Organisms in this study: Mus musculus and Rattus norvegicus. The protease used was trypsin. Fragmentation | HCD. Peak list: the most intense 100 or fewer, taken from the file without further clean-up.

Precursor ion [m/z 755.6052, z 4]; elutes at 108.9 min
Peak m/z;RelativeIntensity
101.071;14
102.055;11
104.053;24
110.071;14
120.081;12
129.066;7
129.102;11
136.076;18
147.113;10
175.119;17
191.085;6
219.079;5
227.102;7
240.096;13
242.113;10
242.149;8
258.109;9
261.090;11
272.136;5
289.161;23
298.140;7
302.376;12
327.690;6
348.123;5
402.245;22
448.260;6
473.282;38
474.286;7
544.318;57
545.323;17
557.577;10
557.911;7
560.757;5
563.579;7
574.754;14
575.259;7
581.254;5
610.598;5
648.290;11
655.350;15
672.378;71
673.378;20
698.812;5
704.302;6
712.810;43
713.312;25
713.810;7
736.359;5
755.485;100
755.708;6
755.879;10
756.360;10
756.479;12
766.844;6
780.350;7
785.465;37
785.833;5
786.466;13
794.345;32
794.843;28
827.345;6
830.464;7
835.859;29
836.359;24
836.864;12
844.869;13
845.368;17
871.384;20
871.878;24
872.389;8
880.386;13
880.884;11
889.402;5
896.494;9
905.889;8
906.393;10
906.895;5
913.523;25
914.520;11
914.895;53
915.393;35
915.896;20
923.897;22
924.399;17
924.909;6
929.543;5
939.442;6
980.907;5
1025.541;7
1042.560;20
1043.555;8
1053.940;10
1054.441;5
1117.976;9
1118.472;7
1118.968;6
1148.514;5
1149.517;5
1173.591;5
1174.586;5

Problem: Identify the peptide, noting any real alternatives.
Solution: NTHSENAHTGVFEYTASMEQLQAAINR (high, 99%)

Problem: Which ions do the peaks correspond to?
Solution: 101.071 is immonium Q, 102.055 is immonium E, 104.053 is immonium M, 110.071 is immonium H, 120.081 is immonium F, 136.076 is immonium Y, 175.119 is y1+, 191.085 is int SM-CO, 219.079 is int SM, 240.096 is int EQ-H2O, 242.149 is int QL, 258.109 is int EQ, 261.090 is int ME, 272.136 is y2-NH3+, 289.161 is y2+, 348.123 is int SME, 402.245 is y3+, 473.282 is y4+, 474.286 is y4+ 13C, 544.318 is y5+, 545.323 is y5+ 13C, 563.579 is b15+++, 574.754 is b11++, 575.259 is b11++ 13C, 648.290 is b12++, 655.350 is y6-NH3+, 672.378 is y6+, 673.378 is y6+ 13C, 704.302 is b13-NH3++, 712.810 is b13++, 713.312 is b13++ 13C, 713.810 is b13++ 13C2, 785.465 is y7+, 785.833 is b14-NH3++, 786.466 is y7+ 13C, 794.345 is b14++, 794.843 is b14++ 13C, 835.859 is b15-H2O++, 836.359 is b15-H2O++ 13C, 836.864 is b15-H2O++ 13C2, 844.869 is b15++, 845.368 is b15++ 13C, 871.384 is b16-H2O++, 871.878 is b16-NH3++, 872.389 is b16-NH3++ 13C, 880.386 is b16++, 880.884 is b16++ 13C, 896.494 is y8-NH3+, 913.523 is y8+, 914.520 is y8+ 13C, 914.895 is b17-H2O++, 915.393 is b17-H2O++ 13C, 915.896 is b17-H2O++ 13C2, 923.897 is b17++, 924.399 is b17++ 13C, 924.909 is b17++ 13C2, 980.907 is b18-NH3++, 1025.541 is y9-NH3+, 1042.560 is y9+, 1043.555 is y9+ 13C, 1053.940 is b19++, 1054.441 is b19++ 13C, 1117.976 is b20++, 1118.472 is b20++ 13C, 1118.968 is b20++ 13C2, 1148.514 is b11+, 1149.517 is b11+ 13C, 1173.591 is y10+, 1174.586 is y10+ 13C